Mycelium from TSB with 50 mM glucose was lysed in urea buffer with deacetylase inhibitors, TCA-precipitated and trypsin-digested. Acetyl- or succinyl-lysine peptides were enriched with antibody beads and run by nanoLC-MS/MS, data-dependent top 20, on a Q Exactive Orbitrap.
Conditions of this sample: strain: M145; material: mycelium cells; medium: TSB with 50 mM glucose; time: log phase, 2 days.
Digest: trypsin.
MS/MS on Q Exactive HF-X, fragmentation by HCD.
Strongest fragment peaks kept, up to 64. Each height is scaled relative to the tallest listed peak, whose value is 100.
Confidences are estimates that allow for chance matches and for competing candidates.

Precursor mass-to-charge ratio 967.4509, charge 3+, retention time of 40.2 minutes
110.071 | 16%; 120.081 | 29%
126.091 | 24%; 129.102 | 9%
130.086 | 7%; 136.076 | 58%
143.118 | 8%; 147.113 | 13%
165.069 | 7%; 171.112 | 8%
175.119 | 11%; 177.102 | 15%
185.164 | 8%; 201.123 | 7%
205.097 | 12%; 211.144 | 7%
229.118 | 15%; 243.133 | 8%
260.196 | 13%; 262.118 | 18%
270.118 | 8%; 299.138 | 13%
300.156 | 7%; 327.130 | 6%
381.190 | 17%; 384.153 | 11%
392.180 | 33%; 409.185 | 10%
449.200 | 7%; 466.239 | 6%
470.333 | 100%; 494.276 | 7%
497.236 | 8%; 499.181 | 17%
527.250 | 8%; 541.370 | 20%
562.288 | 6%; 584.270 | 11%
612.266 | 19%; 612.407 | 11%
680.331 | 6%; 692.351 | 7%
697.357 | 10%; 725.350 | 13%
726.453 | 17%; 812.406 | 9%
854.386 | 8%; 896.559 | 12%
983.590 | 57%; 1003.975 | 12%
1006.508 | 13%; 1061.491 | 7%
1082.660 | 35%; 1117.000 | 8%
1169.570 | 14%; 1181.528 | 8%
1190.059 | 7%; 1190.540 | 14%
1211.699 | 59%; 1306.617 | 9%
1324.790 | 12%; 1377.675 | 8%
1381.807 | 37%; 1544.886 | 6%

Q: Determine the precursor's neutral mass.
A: 2899.331 Da. Working: subtract the proton mass 1.00728 from the m/z, then multiply by 3.

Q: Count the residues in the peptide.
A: Length: 27 residues.

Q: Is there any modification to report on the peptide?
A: No, nothing to report.

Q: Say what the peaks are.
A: 175.119: y1+; 692.351: y6+; 1006.508: y9+; 1169.570: y10+; 1306.617: y11+; 1377.675: y12+; 812.406: y14++; 1003.975: y19++; 1061.491: y20++; 205.097: b2+; 262.118: b3+; 409.185: b4+; 680.331: y12-H2O++; 1117.000: y21-NH3++; 1181.528: y22-NH3++; 177.102: a2+; 381.190: a4+; 327.130: int GGPD; 110.071: immonium H; 120.081: immonium F; 136.076: immonium Y

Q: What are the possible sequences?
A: GFGFIEQDGGGPDVFAHYSNINAQGFR, 0.99

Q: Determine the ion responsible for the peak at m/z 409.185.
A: The m/z 409.185 peak is b4+, meaning the first 4 residues (GFGF), charge 1+.

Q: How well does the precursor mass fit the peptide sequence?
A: Using the theoretical m/z of 967.4511, one obtains an error of -0.2 ppm.

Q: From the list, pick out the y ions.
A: y1, y6, y9, y10, y11, y12, y14, y19 and y20.